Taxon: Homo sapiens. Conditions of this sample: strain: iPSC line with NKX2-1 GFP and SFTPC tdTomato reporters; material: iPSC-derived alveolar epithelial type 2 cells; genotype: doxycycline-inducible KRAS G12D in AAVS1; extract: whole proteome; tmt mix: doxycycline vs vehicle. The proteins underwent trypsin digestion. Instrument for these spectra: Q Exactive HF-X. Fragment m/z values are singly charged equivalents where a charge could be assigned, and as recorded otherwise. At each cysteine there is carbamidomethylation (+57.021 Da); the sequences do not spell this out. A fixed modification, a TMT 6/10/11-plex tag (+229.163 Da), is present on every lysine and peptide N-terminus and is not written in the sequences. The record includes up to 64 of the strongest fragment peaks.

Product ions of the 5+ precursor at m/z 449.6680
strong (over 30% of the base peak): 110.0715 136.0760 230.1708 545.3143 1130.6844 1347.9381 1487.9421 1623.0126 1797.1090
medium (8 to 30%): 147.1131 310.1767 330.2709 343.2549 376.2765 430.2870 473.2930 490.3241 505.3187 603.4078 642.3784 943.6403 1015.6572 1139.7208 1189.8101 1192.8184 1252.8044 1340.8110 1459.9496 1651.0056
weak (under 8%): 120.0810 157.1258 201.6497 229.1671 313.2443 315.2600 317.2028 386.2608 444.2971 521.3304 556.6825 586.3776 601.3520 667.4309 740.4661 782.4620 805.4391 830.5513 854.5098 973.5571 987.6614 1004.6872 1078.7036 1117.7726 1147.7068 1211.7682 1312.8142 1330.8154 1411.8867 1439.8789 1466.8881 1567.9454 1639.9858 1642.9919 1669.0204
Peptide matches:
1) LFIHNKEVYHEK (99%)
Modified residues: only the fixed ones
Calculated monoisotopic mass: 2243.3035 Da
Mass error: +0.0 ppm
Backbone bonds with an ion: 11 of 11
Source protein: Procollagen-lysine,2-oxoglutarate 5-dioxygenase 2 (PLOD2, O00469)
Observed mass: 2243.304 Da
Order not fixed by the main ion series: none
Fragment annotation:
230.1708,intact tag
110.0715,immonium H
136.0760,immonium Y
490.3241,b2
1340.8110,b7
343.2549,b1
376.2765,y1
505.3187,y2
642.3784,y3
603.4078,b3
586.3776,KEV internal
315.2600,a1
1211.7682,b6
120.0810,immonium F
1411.8867,a8
1439.8789,b8
1312.8142,a7
601.3520,NKE internal
805.4391,y4
740.4661,b4
854.5098,b5